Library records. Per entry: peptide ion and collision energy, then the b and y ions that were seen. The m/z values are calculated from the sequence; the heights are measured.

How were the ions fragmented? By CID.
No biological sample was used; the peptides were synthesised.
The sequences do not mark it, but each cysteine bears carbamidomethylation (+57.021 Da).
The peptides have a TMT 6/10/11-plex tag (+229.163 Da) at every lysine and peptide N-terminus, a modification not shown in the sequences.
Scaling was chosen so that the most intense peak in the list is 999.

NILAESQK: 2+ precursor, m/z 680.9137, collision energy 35
344.213   579 b1
360.708   10 y4++
376.276   480 y1
457.297   719 b2
504.334   200 y2
509.311   10 y7++
570.381   679 b3
591.366   809 y3
641.418   500 b4
720.409   450 y4
770.461   589 b5
791.446   889 y5
857.493   170 b6
904.530   999 y6
985.552   180 b7
1017.614   350 y7

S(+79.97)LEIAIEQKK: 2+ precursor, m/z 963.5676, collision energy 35
376.276   559 y1
397.169   180 b1
510.253   20 b2
552.363   40 y5++
587.882   50 y6++
639.295   999 b3
644.424   260 y7++
708.945   90 y8++
733.534   609 y2
752.379   420 b4
765.487   579 y9++
823.416   310 b5
861.592   669 y3
936.500   460 b6
990.635   519 y4
1065.543   330 b7
1103.719   559 y5
1174.756   909 y6
1193.602   60 b8
1287.840   699 y7
1416.883   170 y8
1529.967   230 y9
1550.859   240 b9

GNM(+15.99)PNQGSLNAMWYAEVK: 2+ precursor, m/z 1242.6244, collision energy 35
376.276   403 y1
401.235   224 b2
475.344   552 y2
548.270   224 b3
604.387   432 y3
645.323   15 b4
675.424   611 y4
759.366   104 b5
838.487   820 y5
863.445   15 y13++
887.424   179 b6
944.446   104 b7
968.993   179 y15++
1024.567   999 y6
1031.478   149 b8
1099.532   45 y17++
1144.562   253 b9
1155.607   626 y7
1226.644   343 y8
1258.605   149 b10
1329.642   224 b11
1340.687   537 y9
1453.771   283 y10
1460.682   403 b12
1540.803   224 y11
1597.825   581 y12
1646.762   268 b13
1725.883   149 y13
1809.825   224 b14
1839.926   45 y14
1880.862   164 b15
1936.979   611 y15

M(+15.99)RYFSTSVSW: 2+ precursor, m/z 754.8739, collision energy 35
292.129   333 y2
377.206   40 b1
391.198   13 y3
465.739   27 b5++
478.230   27 y4
516.263   107 b6++
533.307   107 b2
559.779   440 b7++
566.775   67 y9++
579.277   40 y5
609.313   453 b8++
652.829   999 b9++
666.309   93 y6
696.370   67 b3
813.378   27 y7
843.438   107 b4
930.471   53 b5
976.441   13 y8
1031.518   40 b6
1118.550   120 b7
1132.542   93 y9
1217.619   320 b8
1304.651   80 b9

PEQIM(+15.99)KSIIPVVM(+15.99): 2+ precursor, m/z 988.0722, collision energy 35
456.266   30 b2
461.243   210 y4
574.327   30 y5
584.324   20 b3
601.354   20 b6++
644.870   80 b7++
687.411   60 y6
697.408   30 b4
701.412   190 b8++
757.954   999 b9++
774.443   30 y7
806.481   40 b10++
824.964   60 y12++
844.444   10 b5
856.015   250 b11++
905.549   440 b12++
1201.702   20 b6
1288.734   10 b7
1401.818   70 b8
1514.902   370 b9

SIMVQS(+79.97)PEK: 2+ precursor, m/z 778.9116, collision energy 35
317.202   40 b1
376.276   180 y1
430.286   90 b2
505.318   20 y2
561.327   130 b3
602.371   999 y3
660.395   190 b4
788.454   90 b5
955.452   10 b6
996.496   30 y6
1127.537   40 y7
1181.547   70 b8
1240.621   20 y8

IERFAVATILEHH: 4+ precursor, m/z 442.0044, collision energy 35
156.077   50 y1
250.470   10 y6+++
268.135   160 y4++
293.136   30 y2
324.677   60 y5++
343.254   100 b1
375.201   30 y6++
379.873   20 y10+++
410.719   10 y7++
422.178   210 y3
431.907   60 y11+++
472.297   10 b2
473.290   80 b6++
474.921   10 y12+++
495.772   10 y9++
508.808   240 b7++
535.262   430 y4
537.314   210 b12+++
559.332   999 b8++
569.306   10 y10++
615.874   699 b9++
648.346   50 y5
672.416   40 b10++
736.937   40 b11++

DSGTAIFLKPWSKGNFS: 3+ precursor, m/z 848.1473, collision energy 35
345.197   50 b1
432.229   20 b2
489.251   10 b3
576.306   30 y8++
590.298   40 b4
661.335   120 b5
696.419   999 b9++
744.945   20 b10++
754.935   160 y9++
774.419   190 b6
781.441   60 y5
811.477   100 y10++
837.985   30 b11++
868.473   90 y6
881.501   30 b12++
885.011   120 y11++
921.488   140 b7
941.553   40 y12++
977.072   30 y13++
1027.596   10 y14++
1034.572   100 b8
1054.552   30 y7
1056.106   40 y15++
1099.622   140 y16++
1151.605   609 y8
1391.830   60 b9
1508.863   30 y9

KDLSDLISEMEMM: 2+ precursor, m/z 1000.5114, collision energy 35
565.845   110 b6++
587.428   20 b1
622.387   120 b7++
665.903   60 b8++
702.455   90 b2
730.424   330 b9++
757.257   10 y6
795.944   150 b10++
815.539   20 b3
860.466   999 b11++
870.341   10 y7
902.571   30 b4
925.986   220 b12++
983.425   20 y8
1017.598   110 b5
1130.682   50 b6
1243.766   130 b7
1330.798   10 b8
1459.841   30 b9
1590.881   10 b10
1719.924   10 b11

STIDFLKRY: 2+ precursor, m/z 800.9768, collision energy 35
317.202   60 b1
338.182   20 y2
418.250   70 b2
478.300   300 y5++
531.334   70 b3
535.813   20 y6++
592.355   20 y7++
632.389   60 b7++
642.879   60 y8++
646.361   979 b4
695.440   70 y3
710.440   759 b8++
793.429   160 b5
808.524   40 y4
906.513   40 b6
955.593   999 y5
1070.620   110 y6
1183.704   50 y7
1263.771   40 b7
1284.751   60 y8

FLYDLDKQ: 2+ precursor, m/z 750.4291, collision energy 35
377.239   390 b1
490.323   460 b2
504.334   879 y2
505.771   140 y6++
562.313   50 y7++
619.361   150 y3
653.386   270 b3
677.395   370 b7++
732.445   999 y4
768.413   709 b4
847.472   180 y5
881.497   110 b5
996.524   909 b6
1010.536   280 y6
1123.620   210 y7
1353.782   10 b7